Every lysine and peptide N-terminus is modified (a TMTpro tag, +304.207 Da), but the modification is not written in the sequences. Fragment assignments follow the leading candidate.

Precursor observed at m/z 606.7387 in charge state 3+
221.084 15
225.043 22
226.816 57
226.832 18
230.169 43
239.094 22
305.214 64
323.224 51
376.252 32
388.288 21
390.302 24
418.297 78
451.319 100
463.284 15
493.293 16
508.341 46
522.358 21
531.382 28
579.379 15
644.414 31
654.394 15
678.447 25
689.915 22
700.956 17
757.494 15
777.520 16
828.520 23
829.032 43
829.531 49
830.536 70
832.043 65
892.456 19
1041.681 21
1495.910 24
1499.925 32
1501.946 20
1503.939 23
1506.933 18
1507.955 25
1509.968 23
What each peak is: 451.319 y1; 418.297 b1; 305.214 cleaved tag; 644.414 y6^2; 531.382 b2; 678.447 b3; 390.302 a1; 1041.681 y4; 700.956 y7^2; 777.520 b4
Possible sequences:
1. LIFVGTKK (confidence 98%)
Molecular formula: C68[13C]21H151N13[15N]6O19; Calculated mass: 1817.1960 Da; Bonds covered: 5 of 7; Source protein: Small ribosomal subunit protein uS2 (rpsB, Q6MGY6); Neutral mass: 1817.194 Da; Residues the ladder does not order: G5-K7

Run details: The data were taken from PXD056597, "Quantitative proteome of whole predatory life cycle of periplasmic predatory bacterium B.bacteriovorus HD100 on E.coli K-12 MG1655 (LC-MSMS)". The sample comes from Bdellovibrio bacteriovorus HD100. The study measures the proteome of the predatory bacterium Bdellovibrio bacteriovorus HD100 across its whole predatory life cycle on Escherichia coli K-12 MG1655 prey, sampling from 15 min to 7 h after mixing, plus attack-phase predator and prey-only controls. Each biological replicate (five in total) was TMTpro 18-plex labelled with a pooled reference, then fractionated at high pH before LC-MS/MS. Recorded for this sample: strain: HD100 and K-12 MG1655; material: cell pellet; genotype: wild type; medium: Ca/HEPES buffer. Cleavage enzyme: trypsin. Run on Orbitrap Fusion Lumos.